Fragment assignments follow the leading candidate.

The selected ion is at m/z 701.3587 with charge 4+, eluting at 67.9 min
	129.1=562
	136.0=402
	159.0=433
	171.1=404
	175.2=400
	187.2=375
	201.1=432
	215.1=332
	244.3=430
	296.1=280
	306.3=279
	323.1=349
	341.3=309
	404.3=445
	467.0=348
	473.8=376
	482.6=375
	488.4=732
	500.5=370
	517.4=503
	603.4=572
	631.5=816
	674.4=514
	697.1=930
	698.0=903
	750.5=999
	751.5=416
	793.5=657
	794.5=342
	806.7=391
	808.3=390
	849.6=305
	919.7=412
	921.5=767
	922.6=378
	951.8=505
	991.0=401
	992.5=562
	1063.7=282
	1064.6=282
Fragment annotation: 175.2 [y1]; 488.4 [y4]; 603.4 [y5]; 674.4 [y6]; 631.5 [y12++]; 467.0 [y13+++]; 323.1 [b3]; 849.6 [b7]; 306.3 [b3-NH3]; 750.5 [y14++ or b6]; 697.1 [precursor-H2O++++]; 159.0 [Imm-W]
Proposed peptides:
#1 QGHWQIVDLLLTHGADVNMADKQGR (confidence 99%)
Elemental formula: C121H192N38O37S
Mass error: +0.9 ppm
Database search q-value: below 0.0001
Organism: Mus musculus

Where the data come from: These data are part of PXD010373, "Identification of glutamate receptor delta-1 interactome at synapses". Sample source (organism): Mus musculus. Conditions of this sample: strain: Swiss; material: brain synaptic membrane fraction; time: postnatal day 15; extract: immunoprecipitation, on-bead tryptic digest. Peptides were generated by digestion with trypsin. The measurements used Orbitrap Fusion Lumos as the mass spectrometer and HCD for fragmentation. Fragment masses are of low resolution, good to about 0.5 m/z.